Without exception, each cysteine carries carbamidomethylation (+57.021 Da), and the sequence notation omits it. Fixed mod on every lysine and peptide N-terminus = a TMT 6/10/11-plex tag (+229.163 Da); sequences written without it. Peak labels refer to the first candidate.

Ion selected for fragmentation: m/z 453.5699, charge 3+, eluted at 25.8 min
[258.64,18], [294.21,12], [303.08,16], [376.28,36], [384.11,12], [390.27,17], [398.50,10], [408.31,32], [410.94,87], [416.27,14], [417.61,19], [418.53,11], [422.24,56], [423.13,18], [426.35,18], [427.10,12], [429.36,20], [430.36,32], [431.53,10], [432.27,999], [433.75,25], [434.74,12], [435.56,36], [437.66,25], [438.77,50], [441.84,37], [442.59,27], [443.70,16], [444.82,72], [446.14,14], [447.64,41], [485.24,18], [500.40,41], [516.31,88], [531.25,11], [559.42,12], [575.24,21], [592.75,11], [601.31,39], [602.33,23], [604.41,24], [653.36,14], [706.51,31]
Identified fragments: [(516.31, "y4"), (575.24, "b3"), (706.51, "b4"), (422.24, "b5²⁺")]
Best hit: M(ox)VVMHPM(ox)PR (low); else MVVM(ox)HPM(ox)PR (very low)
From protein: Multifunctional protein CAD (CAD, P27708) | Location: 2179-2187 | Precursor neutral mass: 1357.688 Da

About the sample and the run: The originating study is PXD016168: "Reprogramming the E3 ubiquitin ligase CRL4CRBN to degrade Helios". Sample from Homo sapiens. The sample: run type: fraction series; strain: Jurkat; material: cells; health: T-cell acute lymphoblastic leukemia cell line; time: 4 hours; tmt channels: vehicle (DMSO) x3, ALV1 1 µM, ALV2 1 µM; fraction: 21. Digestion enzyme: trypsin. Fragmentation: CID; instrument: Orbitrap Fusion Lumos. The fragment scans are low resolution (about ±0.5 m/z).